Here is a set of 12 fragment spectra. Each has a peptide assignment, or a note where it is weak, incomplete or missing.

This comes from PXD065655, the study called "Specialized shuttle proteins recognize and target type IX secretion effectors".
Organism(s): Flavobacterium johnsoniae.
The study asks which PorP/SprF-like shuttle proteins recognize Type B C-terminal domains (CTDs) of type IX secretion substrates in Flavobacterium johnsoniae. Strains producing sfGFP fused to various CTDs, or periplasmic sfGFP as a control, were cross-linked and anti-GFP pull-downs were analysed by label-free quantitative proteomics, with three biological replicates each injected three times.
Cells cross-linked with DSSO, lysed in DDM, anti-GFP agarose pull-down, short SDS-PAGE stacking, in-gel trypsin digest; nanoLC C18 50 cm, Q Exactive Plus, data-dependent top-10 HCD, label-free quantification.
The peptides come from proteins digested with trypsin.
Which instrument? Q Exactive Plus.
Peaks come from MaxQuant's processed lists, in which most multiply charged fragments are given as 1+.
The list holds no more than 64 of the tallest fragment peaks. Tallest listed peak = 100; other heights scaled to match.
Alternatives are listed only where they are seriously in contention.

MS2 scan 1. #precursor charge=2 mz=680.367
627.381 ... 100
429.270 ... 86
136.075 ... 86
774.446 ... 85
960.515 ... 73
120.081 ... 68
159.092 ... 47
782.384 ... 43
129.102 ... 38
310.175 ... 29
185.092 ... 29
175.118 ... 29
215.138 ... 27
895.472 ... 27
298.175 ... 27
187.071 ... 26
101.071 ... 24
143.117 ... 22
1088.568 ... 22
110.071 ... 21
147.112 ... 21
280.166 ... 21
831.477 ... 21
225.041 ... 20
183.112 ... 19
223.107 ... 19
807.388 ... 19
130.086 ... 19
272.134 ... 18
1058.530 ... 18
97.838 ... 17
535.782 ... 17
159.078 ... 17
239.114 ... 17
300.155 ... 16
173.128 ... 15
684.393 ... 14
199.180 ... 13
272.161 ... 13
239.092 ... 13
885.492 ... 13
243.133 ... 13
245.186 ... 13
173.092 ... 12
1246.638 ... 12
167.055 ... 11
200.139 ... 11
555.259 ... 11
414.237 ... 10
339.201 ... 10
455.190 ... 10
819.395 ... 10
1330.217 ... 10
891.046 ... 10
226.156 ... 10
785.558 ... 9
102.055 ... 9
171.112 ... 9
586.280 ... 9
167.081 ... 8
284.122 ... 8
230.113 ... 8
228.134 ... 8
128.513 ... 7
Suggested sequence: LGTQE[Carbamidomethyl]FPEILR
Estimated confidence: 75%
Next best: none
Neutral mass: 1358.719 Da
Explained peaks: y5 (627.381), y6 (774.446), y7 (960.515), imm(F) (120.081), y1 (175.118), imm(Q) (101.071), a2 (143.117), y8 (1088.568), y8-H2O++ (535.782), b3 (272.161), y10 (1246.638), imm(E) (102.055), b2 (171.112), b5 (586.280)

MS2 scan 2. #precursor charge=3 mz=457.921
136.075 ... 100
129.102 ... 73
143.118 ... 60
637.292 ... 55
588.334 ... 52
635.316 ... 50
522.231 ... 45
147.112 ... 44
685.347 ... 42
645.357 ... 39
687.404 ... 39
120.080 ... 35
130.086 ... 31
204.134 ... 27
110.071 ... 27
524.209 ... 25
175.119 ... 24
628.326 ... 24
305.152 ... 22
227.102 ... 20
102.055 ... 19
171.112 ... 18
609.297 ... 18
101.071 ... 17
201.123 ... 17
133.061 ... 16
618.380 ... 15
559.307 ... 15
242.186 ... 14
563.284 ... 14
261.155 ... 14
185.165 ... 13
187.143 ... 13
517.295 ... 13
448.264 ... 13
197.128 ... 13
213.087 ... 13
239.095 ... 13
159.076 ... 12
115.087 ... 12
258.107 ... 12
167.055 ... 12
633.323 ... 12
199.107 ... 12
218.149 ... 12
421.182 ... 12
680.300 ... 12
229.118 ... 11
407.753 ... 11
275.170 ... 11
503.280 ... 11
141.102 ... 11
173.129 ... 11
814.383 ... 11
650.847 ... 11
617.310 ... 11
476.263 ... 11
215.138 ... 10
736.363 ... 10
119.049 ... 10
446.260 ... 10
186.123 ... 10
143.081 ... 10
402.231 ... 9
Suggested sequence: KATTPE[Carbamidomethyl]VAADLAK
Estimated confidence: 55%
Next best: [Carbamidomethyl]-KATTPEVAADLAK, 15%
Neutral mass: 1370.741 Da
Explained peaks for the leading candidate: y1-H2O (129.102), y6 (588.334), y1 (147.112), b6 (685.347), y7 (687.404), y1-NH3 (130.086), y2-NH3 (201.123), y5 (517.295), y2 (218.149), y4 (446.260), b4 (402.231)

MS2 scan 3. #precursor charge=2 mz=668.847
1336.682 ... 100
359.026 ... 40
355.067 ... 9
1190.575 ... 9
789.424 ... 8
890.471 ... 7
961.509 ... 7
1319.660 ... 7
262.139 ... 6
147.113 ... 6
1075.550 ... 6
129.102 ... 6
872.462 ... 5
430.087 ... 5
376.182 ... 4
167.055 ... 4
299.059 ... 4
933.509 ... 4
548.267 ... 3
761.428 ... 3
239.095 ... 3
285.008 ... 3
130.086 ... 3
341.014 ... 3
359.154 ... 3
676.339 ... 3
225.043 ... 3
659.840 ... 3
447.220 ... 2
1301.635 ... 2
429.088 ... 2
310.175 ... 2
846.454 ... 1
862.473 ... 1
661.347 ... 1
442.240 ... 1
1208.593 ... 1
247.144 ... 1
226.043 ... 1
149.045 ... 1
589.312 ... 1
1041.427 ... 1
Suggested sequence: RVE[Carbamidomethyl]FSITANDK
Estimated confidence: 50%
Next best: [Carbamidomethyl]-RVEFSITANDK, 20%
Neutral mass: 1335.679 Da
Explained peaks for the leading candidate: prec (1336.682), b10 (1190.575), b6 (789.424), b7 (890.471), b8 (961.509), y2 (262.139), y1 (147.113), b9 (1075.550), y1-H2O (129.102), b7-H2O (872.462), y3 (376.182), a8 (933.509), y5 (548.267), a6 (761.428), y1-NH3 (130.086), y3-NH3 (359.154), b5 (676.339), prec-H2O++ (659.840), y4 (447.220), a7 (862.473), y6 (661.347), b3 (442.240), b4 (589.312)

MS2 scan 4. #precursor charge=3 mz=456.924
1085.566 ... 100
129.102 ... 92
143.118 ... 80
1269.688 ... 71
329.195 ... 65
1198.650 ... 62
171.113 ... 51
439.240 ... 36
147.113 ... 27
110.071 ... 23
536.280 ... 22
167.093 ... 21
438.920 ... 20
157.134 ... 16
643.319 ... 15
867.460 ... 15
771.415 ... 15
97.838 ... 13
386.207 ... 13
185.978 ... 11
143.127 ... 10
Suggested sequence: VAISNLH[Carbamidomethyl]SNTKK
Estimated confidence: 30%
Next best: VAISNLHSNTK[Carbamidomethyl]K, 5%
Neutral mass: 1367.750 Da
Explained peaks for the leading candidate: y9 (1085.566), y1-H2O (129.102), a2 (143.118), y11 (1269.688), y10 (1198.650), b2 (171.113), y1 (147.113), imm(H) (110.071), y7-NH3 (867.460), y6 (771.415), y6++ (386.207)

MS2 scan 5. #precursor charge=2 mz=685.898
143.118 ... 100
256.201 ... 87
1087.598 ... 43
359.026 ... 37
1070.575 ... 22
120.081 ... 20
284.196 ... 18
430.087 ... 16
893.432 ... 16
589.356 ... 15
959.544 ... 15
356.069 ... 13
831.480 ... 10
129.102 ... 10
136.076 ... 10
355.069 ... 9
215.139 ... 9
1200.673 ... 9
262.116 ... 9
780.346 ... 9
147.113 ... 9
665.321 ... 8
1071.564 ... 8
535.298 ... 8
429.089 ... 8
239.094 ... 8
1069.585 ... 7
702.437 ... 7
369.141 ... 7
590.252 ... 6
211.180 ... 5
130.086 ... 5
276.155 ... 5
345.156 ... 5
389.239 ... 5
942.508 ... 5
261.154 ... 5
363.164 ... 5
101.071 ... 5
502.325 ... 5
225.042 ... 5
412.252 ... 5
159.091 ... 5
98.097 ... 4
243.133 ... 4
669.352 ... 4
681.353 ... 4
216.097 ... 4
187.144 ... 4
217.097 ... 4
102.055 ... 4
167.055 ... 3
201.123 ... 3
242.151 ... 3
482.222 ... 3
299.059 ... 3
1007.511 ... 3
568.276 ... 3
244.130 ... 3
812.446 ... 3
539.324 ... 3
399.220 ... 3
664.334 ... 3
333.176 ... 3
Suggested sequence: [Carbamidomethyl]-IIQQEISLIEK
Estimated confidence: 75%
Next best: none
Neutral mass: 1369.781 Da
Explained peaks: a1 (143.118), a2 (256.201), y9 (1087.598), y9-NH3 (1070.575), b2 (284.196), y5 (589.356), y8 (959.544), y7 (831.480), y1-H2O (129.102), int EI-CO (215.139), y10 (1200.673), y1 (147.113), y9-H2O++ (535.298), y9-H2O (1069.585), y6 (702.437), y1-NH3 (130.086), y2 (276.155), y3 (389.239), y8-NH3 (942.508), imm(Q) (101.071), y4 (502.325), b3 (412.252), int EI (243.133), b5 (669.352), imm(E) (102.055), int IS (201.123), int IQ (242.151)

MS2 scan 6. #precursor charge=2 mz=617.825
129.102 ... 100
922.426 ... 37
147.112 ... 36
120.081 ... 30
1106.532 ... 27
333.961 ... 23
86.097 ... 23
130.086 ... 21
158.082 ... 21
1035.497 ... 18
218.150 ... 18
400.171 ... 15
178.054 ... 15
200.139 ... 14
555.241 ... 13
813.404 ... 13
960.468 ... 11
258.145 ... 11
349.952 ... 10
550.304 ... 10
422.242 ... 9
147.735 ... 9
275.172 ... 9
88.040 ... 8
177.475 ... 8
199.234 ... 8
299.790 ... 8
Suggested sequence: KAID[Carbamidomethyl]AEQFQK
Estimated confidence: 40%
Next best: KAIDAE[Carbamidomethyl]QFQK, 35%
Neutral mass: 1233.635 Da
Explained peaks for the leading candidate: y1-H2O (129.102), y7 (922.426), y1 (147.112), imm(F) (120.081), y9 (1106.532), imm(L/I) (86.097), y1-NH3 (130.086), y8 (1035.497), b2 (200.139), b7 (813.404), b8 (960.468), y2-NH3 (258.145), y4 (550.304), y3 (422.242), y2 (275.172)

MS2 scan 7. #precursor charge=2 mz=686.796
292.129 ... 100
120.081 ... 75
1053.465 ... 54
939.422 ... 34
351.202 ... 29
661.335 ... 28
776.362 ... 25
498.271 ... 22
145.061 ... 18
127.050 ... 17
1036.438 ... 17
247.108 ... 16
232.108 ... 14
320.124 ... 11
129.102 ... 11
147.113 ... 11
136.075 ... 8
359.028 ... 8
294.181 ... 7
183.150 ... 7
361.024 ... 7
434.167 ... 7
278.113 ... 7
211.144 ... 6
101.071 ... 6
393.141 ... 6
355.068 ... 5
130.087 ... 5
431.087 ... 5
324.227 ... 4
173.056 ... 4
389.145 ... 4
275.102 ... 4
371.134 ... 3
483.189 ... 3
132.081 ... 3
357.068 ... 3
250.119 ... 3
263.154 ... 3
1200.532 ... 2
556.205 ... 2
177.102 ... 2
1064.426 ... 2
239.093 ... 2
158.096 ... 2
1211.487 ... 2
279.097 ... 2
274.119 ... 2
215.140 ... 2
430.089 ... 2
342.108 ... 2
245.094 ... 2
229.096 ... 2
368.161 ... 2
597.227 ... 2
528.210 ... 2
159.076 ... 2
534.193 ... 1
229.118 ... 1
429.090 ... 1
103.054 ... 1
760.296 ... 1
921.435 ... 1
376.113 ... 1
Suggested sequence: [Carbamidomethyl]-DFNYDYFGFK
Estimated confidence: 50%
Next best: D[Carbamidomethyl]FNYDYFGFK, 40%
Neutral mass: 1371.577 Da
Explained peaks for the leading candidate: a2 (292.129), imm(F) (120.081), y8 (1053.465), y7 (939.422), y3 (351.202), y5 (661.335), y6 (776.362), y4 (498.271), a1 (145.061), y8-NH3 (1036.438), b2 (320.124), y1-H2O (129.102), y1 (147.113), imm(Y) (136.075), y2 (294.181), b3 (434.167), int NY (278.113), int NYD (393.141), y1-NH3 (130.087), b1 (173.056), int DYFG (483.189), int NY-CO (250.119), y9 (1200.532), int NYDY (556.205), int YD (279.097), int YFG (368.161), b4 (597.227)

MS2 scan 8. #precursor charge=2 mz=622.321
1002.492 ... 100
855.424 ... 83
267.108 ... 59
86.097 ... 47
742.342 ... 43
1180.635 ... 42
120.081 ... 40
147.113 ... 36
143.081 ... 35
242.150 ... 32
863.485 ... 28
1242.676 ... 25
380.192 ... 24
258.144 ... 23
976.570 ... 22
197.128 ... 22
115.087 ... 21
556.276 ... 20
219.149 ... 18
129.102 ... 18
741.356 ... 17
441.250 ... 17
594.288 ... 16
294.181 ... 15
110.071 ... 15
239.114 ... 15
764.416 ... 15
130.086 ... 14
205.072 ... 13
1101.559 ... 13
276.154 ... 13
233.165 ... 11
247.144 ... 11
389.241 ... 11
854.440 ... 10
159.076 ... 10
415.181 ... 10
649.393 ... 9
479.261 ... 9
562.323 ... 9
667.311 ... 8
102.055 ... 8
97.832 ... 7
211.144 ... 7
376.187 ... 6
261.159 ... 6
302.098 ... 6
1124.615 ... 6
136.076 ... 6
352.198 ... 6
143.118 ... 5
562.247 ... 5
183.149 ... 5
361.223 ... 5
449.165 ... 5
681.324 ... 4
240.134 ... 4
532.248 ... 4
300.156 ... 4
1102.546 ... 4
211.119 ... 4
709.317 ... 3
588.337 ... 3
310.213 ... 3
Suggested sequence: AAVFLE[Carbamidomethyl]DFFK
Estimated confidence: 75%
Next best: none
Neutral mass: 1242.627 Da
Explained peaks: y7 (1002.492), y6 (855.424), imm(L/I) (86.097), y5 (742.342), imm(F) (120.081), y1 (147.113), b2 (143.081), b3 (242.150), a2 (115.087), y4 (556.276), int VF-CO (219.149), y1-H2O (129.102), y3 (441.250), y2 (294.181), y1-NH3 (130.086), y8 (1101.559), int FL-CO (233.165), int VF (247.144), int LE[Carbamidomethyl]D (415.181), int FL (261.159), int E[Carbamidomethyl]D (302.098), int FLE[Carbamidomethyl]D (562.247), int E[Carbamidomethyl]DF (449.165), int LE[Carbamidomethyl] (300.156)

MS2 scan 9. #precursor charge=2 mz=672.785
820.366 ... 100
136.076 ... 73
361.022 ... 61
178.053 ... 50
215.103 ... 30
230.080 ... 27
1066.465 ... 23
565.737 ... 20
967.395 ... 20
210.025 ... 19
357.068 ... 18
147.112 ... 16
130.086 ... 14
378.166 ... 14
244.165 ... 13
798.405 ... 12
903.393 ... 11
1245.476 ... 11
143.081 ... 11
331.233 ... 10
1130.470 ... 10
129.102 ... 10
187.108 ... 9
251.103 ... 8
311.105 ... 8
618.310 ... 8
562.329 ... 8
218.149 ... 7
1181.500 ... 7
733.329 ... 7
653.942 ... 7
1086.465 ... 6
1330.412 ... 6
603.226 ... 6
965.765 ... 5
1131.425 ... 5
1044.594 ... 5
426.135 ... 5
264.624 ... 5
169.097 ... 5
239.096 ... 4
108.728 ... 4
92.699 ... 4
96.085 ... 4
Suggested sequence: VDYM[Oxidation]SDDD[Carbamidomethyl]LAK
Estimated confidence: 35%
Next best: VDYM[Oxidation]SDD[Carbamidomethyl]DLAK, 35%
Neutral mass: 1343.555 Da
Explained peaks for the leading candidate: y7 (820.366), imm(Y) (136.076), b2 (215.103), y9-CH4SO (1066.465), y9++ (565.737), y8 (967.395), y1 (147.112), y1-NH3 (130.086), b3 (378.166), y10 (1245.476), y3 (331.233), y9 (1130.470), y1-H2O (129.102), a2 (187.108), int YM[Oxidation] (311.105), y5 (618.310), y2 (218.149), y10-CH4SO (1181.500), y6 (733.329), int DYM[Oxidation] (426.135)

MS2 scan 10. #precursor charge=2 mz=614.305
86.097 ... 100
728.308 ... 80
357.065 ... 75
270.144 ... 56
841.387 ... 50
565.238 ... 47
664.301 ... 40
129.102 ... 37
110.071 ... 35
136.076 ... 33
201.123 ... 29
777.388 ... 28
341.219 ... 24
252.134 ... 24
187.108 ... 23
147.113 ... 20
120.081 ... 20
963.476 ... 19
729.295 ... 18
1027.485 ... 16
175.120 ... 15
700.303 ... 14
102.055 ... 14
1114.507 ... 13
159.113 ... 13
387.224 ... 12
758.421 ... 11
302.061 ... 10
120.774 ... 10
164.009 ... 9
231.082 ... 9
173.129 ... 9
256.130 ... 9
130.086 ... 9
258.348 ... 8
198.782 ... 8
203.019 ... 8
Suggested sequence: LSSVLYAS[Formyl]M[Oxidation]GR
Estimated confidence: 85%
Next best: none
Backbone bonds with an ion: 6 of 10
Neutral mass: 1226.595 Da
Explained peaks: imm(L/I) (86.097), y6 (728.308), b3-H2O (270.144), y7 (841.387), y5 (565.238), y6-CH4SO (664.301), imm(Y) (136.076), b2 (201.123), y7-CH4SO (777.388), int SV (187.108), y9 (1027.485), y1 (175.120), y10 (1114.507), int SV-CO (159.113), b4 (387.224), a2 (173.129)

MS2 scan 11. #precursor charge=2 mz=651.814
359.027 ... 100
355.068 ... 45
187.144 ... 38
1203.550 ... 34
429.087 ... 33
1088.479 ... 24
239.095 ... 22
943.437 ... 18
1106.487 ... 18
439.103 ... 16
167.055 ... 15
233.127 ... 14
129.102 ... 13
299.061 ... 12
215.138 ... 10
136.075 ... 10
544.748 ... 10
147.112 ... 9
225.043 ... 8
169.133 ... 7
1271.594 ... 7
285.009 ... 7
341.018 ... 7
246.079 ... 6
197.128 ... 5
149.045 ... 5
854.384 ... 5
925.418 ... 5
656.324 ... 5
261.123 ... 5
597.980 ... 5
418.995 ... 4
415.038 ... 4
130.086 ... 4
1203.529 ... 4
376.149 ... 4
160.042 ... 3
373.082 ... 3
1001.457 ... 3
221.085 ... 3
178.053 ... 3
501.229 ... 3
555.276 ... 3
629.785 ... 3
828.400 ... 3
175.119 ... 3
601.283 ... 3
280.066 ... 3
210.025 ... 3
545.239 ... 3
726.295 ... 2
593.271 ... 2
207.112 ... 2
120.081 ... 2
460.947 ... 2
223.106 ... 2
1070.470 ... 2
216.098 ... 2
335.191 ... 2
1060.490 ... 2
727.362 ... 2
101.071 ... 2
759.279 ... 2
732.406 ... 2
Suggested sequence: VPYS[Formyl]TATGYTSK
Estimated confidence: 90%
Next best: none
Backbone bonds with an ion: 9 of 11
From protein: SusC-like TonB-dependent receptor (Fjoh_0403, A5FMY7)
Species: Flavobacterium johnsoniae
Neutral mass: 1301.613 Da
Explained peaks: y11 (1203.550), y10-H2O (1088.479), y9 (943.437), y1-H2O (129.102), imm(Y) (136.075), y10-H2O++ (544.748), y1 (147.112), a2 (169.133), b2 (197.128), y9-H2O (925.418), y6 (656.324), y1-NH3 (130.086), int PYS[Formyl] (376.149), y5 (555.276), y8 (828.400), y10-NH3++ (545.239), y11-H2O++ (593.271), y3 (335.191), y7 (727.362)

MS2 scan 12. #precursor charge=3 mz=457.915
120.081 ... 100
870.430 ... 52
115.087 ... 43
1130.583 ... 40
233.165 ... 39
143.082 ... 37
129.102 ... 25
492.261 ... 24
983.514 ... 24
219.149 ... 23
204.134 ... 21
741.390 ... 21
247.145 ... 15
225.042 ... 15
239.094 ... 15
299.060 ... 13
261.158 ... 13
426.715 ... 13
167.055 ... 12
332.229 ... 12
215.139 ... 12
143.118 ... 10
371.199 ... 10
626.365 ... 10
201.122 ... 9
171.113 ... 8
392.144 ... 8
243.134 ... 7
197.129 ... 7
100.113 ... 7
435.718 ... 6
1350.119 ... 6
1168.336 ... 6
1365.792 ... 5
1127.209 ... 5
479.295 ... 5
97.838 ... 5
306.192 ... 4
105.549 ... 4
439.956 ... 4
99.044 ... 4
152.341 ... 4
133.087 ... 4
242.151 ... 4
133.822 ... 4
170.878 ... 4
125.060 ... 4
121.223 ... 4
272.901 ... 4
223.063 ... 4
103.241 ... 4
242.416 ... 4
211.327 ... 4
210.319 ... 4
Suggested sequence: AAVFLEDFFK[Carbamidomethyl]K
Estimated confidence: 40%
Next best: AAVFLEDFFKK[Carbamidomethyl], 35%
Neutral mass: 1370.723 Da
Explained peaks for the leading candidate: imm(F) (120.081), y6 (870.430), a2 (115.087), y8 (1130.583), int FL-CO (233.165), b2 (143.082), y1-H2O (129.102), y7++ (492.261), y7 (983.514), int VF-CO (219.149), y5 (741.390), int VF (247.145), int FL (261.158), y6-H2O++ (426.715), y2 (332.229), int LE-CO (215.139), int AV-CO (143.118), y5++ (371.199), y4 (626.365), int AV (171.113), int EDF (392.144), int LE (243.134), y6++ (435.718), y3 (479.295), b3 (242.151)